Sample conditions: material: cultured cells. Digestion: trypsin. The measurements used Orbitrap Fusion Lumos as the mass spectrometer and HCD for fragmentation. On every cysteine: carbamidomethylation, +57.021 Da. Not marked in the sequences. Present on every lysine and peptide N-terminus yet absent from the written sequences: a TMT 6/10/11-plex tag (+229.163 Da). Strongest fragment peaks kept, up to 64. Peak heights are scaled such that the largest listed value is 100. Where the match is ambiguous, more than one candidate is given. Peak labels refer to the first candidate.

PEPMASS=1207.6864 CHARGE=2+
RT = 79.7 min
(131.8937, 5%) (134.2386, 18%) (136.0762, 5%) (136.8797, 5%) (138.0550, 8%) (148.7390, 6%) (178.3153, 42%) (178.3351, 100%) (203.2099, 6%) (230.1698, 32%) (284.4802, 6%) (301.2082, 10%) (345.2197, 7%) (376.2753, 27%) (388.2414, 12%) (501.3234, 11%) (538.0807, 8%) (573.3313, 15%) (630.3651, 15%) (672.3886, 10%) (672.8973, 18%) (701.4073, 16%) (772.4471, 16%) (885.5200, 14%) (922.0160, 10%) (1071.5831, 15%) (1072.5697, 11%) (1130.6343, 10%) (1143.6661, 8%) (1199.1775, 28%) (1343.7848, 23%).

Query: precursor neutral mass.
2413.358 Da, the result of (m/z minus 1.00728) times 2.

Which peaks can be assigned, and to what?
376.2753: y1
1343.7848: y10
672.3886: y10^2
301.2082: b1
388.2414: b2
501.3234: b3
630.3651: b4
701.4073: b5
772.4471: b6
885.5200: b7
1071.5831: b9
1199.1775: prec-NH3^2
230.1698: whole tag

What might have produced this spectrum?
1. ASLEAAIADAEQRGELAIK (confidence 0.99)

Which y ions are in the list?
y1 and y10.